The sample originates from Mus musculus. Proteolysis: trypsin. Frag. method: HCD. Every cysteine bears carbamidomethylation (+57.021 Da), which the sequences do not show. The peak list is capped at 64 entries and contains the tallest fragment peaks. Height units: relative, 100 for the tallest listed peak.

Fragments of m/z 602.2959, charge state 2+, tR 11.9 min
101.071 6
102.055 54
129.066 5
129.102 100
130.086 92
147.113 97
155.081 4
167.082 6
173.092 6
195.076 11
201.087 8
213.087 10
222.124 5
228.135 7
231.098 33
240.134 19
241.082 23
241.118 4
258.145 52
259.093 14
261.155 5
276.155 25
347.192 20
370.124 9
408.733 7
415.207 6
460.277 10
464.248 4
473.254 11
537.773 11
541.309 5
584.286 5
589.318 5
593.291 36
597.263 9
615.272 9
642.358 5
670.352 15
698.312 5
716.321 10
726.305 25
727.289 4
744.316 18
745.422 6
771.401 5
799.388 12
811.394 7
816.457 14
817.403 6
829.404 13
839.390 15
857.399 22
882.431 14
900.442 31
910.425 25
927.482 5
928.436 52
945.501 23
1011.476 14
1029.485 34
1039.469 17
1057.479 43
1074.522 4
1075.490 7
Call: EEEARELAEK 99%
Elemental formula: C49H82N14O21 | Mass error: -0.5 ppm | Explained intensity: 84% | Bonds covered: 9 of 9 | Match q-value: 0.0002 | Source protein: Ras-related protein Rab-27A (Rab27a, Q9ERI2) | Residues: 145-154 | Protein's organism: Mus musculus | Measured neutral mass: 1202.577 Da | Stretches of unproven order: none
Fragment matches: 102.055 a1+, 129.102 y1-H2O+, 130.086 y1-NH3+, 147.113 y1+, 173.092 internal-EA-CO, 201.087 internal-EA, 231.098 a2+, 241.082 b2-H2O+, 258.145 y2-H2O+, 259.093 b2+, 276.155 y2+, 347.192 y3+, 370.124 b3-H2O+, 408.733 y7++, 460.277 y4+, 464.248 y8-H2O++, 473.254 y8++, 537.773 y9++, 589.318 y5+, 593.291 parent-H2O++, 597.263 b5-H2O+, 615.272 b5+, 716.321 a6+, 726.305 b6-H2O+, 727.289 b6-NH3+, 744.316 b6+, 745.422 y6+, 816.457 y7+, 829.404 a7+, 839.390 b7-H2O+, 857.399 b7+, 900.442 a8+, 910.425 b8-H2O+, 927.482 y8-H2O+, 928.436 b8+, 945.501 y8+, 1029.485 a9+, 1039.469 b9-H2O+, 1057.479 b9+